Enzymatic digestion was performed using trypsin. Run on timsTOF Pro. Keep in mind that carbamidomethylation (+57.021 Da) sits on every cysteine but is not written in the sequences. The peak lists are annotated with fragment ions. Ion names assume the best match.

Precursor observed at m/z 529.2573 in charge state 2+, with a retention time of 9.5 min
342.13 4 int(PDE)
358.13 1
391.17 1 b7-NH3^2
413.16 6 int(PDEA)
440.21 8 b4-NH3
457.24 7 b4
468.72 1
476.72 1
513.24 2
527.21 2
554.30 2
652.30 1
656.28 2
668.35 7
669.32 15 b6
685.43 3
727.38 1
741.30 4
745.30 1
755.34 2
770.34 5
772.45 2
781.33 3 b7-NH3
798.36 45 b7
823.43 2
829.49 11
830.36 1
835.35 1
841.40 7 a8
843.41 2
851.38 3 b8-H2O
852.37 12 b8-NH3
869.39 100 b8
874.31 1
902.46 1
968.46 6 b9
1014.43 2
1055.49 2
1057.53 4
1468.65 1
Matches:
- KDVNPDEAVA | 0.99
Mods: none
Formula: C44H72N12O18
Precursor mass error: -8.2 ppm
Explained intensity: 76%
Bonds covered: 5 of 9
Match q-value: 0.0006
Residues the ladder does not order: K1-N4, P5-D6